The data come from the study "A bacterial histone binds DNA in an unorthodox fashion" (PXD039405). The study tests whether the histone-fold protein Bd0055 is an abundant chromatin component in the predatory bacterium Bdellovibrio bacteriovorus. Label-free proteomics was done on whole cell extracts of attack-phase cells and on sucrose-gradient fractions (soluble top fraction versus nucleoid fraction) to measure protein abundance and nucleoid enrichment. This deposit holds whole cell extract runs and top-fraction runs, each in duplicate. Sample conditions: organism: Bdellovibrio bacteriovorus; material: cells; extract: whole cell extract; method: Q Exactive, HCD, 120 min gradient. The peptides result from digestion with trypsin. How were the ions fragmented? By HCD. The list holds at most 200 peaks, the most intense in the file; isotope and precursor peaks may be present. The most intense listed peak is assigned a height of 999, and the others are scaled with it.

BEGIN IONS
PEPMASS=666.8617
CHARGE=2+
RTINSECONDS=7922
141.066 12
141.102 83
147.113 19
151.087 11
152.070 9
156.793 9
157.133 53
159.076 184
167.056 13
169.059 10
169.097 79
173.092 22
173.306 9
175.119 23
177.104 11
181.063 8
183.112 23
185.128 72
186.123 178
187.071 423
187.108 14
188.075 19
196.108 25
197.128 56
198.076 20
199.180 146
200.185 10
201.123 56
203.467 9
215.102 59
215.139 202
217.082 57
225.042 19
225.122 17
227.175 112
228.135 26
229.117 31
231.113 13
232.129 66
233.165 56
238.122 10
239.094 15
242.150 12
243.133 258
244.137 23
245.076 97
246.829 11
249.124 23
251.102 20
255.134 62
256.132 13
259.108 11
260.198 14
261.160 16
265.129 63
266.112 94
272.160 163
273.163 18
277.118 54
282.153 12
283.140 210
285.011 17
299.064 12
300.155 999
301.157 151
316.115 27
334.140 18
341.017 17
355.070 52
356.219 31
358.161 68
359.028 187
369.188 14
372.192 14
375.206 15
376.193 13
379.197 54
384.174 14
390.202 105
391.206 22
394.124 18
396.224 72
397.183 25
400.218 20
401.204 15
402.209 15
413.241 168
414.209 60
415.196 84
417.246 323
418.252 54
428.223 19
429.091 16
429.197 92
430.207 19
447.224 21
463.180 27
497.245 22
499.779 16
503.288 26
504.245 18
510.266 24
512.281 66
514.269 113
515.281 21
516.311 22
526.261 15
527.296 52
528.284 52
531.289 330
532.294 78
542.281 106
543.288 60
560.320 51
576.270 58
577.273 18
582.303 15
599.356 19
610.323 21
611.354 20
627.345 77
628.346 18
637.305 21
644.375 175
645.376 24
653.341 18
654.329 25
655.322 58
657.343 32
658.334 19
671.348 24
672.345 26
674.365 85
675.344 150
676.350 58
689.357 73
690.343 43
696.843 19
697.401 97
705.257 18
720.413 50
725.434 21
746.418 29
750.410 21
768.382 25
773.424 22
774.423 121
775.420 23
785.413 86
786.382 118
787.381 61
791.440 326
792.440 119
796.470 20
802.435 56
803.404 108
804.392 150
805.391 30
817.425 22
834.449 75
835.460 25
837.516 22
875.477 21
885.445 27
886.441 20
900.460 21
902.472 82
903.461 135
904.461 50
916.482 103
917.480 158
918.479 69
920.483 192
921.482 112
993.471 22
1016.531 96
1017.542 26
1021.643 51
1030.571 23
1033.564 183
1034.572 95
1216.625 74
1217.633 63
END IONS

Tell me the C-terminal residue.
Valine (V).

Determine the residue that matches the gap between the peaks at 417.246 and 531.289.
A difference of 114.043 is observed; it matches asparagine (N), residue mass 114.043.

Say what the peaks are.
y2 +NV (232.129), y3 +K[+57.0215] (417.246), y4 +N (531.289), y5 +L (644.375), y6 +F (791.440), y6 2+ (396.224), y7 +E (920.483), y8 +L (1033.564), b2 +DA (187.071), b3 +I (300.155), b4 +L (413.241), b5 +E (542.281), b6 +F (689.357), b7 +L (802.435), b8 +N (916.482), y2-NH3 (215.102), y3-NH3 (400.218), y5-NH3 (627.345), y6-NH3 (774.423), y7-H2O (902.472), y7-NH3 (903.461), y8-NH3 (1016.531), b2-H2O (169.059), a2 (159.076), a3 (272.160), int AI-CO (157.133), int AI (185.128), int IL-CO (199.180), int LE-CO (215.139), int LE-H2O (225.122), int IL (227.175), int LN (228.135), int FL-CO (233.165), int LE (243.133), int EF-CO (249.124), int EF-H2O (259.108), int FL (261.160), int EF (277.118), int ILE (356.219), int LEF-H2O (372.192), int FLN (375.206), int LEF (390.202), int NK[+57.0215]N (414.209), int ILEF (503.288), int EFLN (504.245), int LNK[+57.0215]N (527.296), int FLNK[+57.0215] (560.320), b2 isotope (188.075), int IL-CO isotope (200.185), int LE isotope (244.137), a3 isotope (273.163), b3 isotope (301.157), int LEF isotope (391.206), y3 isotope (418.252), y4 isotope (532.294), b5 isotope (543.288), y5-NH3 isotope (628.346), y5 isotope (645.376), y6-NH3 isotope (775.420), y6 isotope (792.440), y7-NH3 isotope (904.461), y7 isotope (921.482), y8-NH3 isotope (1017.542), y8 isotope (1034.572)

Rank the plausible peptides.
DAILEFLNK[+57.0215]NV (probable)

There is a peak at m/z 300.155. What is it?
m/z 300.155 is due to b3, that is, the first 3 residues (DAI), charge 1+.